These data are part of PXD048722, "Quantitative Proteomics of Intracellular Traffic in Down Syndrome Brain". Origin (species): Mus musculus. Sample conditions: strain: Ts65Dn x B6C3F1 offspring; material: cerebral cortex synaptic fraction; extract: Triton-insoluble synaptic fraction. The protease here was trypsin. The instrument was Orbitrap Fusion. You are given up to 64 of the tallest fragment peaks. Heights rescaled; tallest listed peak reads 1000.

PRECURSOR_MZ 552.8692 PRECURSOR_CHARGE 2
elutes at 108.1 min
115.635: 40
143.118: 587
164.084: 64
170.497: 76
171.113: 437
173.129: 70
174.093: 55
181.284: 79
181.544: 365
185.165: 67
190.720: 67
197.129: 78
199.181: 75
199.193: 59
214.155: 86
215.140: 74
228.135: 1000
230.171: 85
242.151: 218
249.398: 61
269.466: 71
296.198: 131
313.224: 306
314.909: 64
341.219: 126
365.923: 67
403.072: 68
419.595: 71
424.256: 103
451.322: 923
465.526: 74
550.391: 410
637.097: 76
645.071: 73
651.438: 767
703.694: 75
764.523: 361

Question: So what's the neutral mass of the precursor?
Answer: In daltons, 1103.724, from (m/z − 1.00728) × 2.

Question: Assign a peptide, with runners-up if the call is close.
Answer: VAGILTVK[+304.2071]
Confidence: 0.99

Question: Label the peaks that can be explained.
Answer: y1 = 451.322 | y2 = 550.391 | y3 = 651.438 | y4 = 764.523 | b2 = 171.113 | b3 = 228.135 | b4 = 341.219 | a2 = 143.118 | a4 = 313.224 | int LT-H2O = 197.129 | int LT = 215.140 | int AGI = 242.151

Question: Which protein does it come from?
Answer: Aconitate hydratase, mitochondrial (Aco2, Q99KI0), residues 251 to 258.

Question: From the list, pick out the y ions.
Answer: y1, y2, y3 and y4.

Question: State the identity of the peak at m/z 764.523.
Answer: m/z 764.523 represents y4, namely the last 4 residues (LTVK), charge 1+.